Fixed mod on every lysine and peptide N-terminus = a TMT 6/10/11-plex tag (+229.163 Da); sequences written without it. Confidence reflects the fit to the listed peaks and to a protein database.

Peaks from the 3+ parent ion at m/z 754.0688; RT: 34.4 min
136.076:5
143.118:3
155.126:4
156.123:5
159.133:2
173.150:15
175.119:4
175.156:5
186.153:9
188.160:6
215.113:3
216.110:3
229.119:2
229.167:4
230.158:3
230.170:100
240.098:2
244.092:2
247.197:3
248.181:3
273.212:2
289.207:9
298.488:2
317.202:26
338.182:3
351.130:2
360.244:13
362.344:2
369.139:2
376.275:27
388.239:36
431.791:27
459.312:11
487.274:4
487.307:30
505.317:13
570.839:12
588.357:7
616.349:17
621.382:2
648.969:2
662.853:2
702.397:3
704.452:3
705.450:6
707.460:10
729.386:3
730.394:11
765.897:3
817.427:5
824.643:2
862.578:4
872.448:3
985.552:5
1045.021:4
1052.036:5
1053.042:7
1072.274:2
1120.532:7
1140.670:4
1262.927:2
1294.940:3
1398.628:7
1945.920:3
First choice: SAVENSTSDYDKEK - 99%
PTMs: only the fixed ones
Formula: C88[13C]12H161N20[15N]3O35
Mass error: +0.3 ppm
Bond coverage: 10 of 13
From protein: Chaperonin CPN60-2, mitochondrial (KIW84_064624, A0A9D5ABC0)
Organism: Pisum sativum
Residues whose order the peaks leave open: T7-D9, Y10-D11
Fragment ions: [(230.17, "whole tag"), (388.24, "b2"), (487.31, "b3"), (431.79, "y3(2+)"), (376.28, "y1"), (317.20, "b1"), (616.35, "b4"), (360.24, "a2"), (505.32, "y2"), (570.84, "y5(2+)"), (459.31, "a3"), (730.39, "b5"), (289.21, "a1"), (1398.63, "b11"), (588.36, "a4"), (1120.53, "b9"), (136.08, "immonium Y"), (817.43, "b6"), (862.58, "y3"), (1140.67, "y5"), (702.40, "a5"), (229.12, "VE internal"), (244.09, "EN internal")]

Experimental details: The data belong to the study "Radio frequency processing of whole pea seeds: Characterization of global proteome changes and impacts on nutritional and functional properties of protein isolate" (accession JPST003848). Sample species: Lathyrus oleraceus subsp. oleraceus. Sample conditions: material: seed protein isolate. Proteolytic enzyme: trypsin. The instrument was Q Exactive, and the fragmentation method was HCD.